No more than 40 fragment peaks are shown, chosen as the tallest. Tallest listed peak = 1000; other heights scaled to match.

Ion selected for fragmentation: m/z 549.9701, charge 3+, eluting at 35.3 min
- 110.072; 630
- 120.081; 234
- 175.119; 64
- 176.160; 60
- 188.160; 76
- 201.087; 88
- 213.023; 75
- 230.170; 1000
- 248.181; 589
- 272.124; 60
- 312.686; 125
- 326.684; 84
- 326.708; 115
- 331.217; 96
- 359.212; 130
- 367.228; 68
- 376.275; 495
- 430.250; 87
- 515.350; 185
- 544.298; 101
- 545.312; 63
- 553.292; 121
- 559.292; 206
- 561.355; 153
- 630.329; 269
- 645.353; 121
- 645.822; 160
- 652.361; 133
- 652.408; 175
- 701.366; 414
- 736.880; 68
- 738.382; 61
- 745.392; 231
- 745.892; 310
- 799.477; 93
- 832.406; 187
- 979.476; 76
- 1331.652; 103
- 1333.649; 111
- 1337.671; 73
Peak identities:
m/z 230.170: tag ion
m/z 110.072: immonium H
m/z 376.275: y1
m/z 701.366: b5
m/z 630.329: b4
m/z 120.081: immonium F
m/z 559.292: b3
m/z 832.406: b6
m/z 515.350: y2-NH3
m/z 652.408: y3-NH3
m/z 359.212: b1
m/z 645.353: y9^2
m/z 326.708: y3-NH3^2
m/z 544.298: p-NH3^3
m/z 331.217: a1
m/z 799.477: y4-NH3
m/z 201.087: AE internal
m/z 430.250: b2
m/z 979.476: b7
m/z 545.312: y7^2
m/z 272.124: AEA internal
Peptide: [TMT6plex]-EAEAAMFHRK[TMT6plex]
Confidence: very strong
Molecular formula: C67[13C]8H120N18[15N]2O19S | Monoisotopic mass: 1646.8968 Da | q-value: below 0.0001 | Protein's organism: Equus caballus | Observed mass: 1646.888 Da

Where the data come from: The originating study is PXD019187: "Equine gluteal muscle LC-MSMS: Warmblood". The biological material was derived from Equus caballus. Experimental condition: strain: Warmblood; material: gluteus medius muscle; mixed groups: myofibrillar myopathy and control horses in one TMT10 set; extract: RIPA buffer protein extract, tryptic peptides. Enzyme: trypsin. Recorded on Q Exactive HF.